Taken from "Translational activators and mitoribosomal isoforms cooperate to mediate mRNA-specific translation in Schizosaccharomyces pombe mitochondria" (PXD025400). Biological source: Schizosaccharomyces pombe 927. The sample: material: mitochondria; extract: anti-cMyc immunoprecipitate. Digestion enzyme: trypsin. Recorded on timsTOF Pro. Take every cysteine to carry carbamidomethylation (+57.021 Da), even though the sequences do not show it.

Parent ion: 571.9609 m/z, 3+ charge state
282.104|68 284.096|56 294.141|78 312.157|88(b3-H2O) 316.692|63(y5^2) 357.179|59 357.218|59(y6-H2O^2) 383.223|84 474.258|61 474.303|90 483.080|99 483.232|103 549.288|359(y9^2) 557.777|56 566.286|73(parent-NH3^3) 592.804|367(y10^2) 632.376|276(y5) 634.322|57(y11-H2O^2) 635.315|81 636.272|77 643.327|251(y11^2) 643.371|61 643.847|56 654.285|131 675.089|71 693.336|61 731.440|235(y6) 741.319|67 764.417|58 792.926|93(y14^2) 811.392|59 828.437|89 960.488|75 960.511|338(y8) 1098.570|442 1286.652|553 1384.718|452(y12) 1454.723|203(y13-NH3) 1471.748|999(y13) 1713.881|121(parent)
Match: (ac)-SISVTSHNDVSKLER [99%]
PTMs: acetylation on the N-terminus
Molecular formula: C71H120N22O27
Theoretical neutral mass: 1712.8693 Da
Share of listed intensity explained: 60%
Backbone bonds with an ion: 9 of 14
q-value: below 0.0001
From protein: RuvB-like helicase 2 (rvb2, O94692)
Location: 2-16
Species: Schizosaccharomyces pombe
Observed mass: 1712.861 Da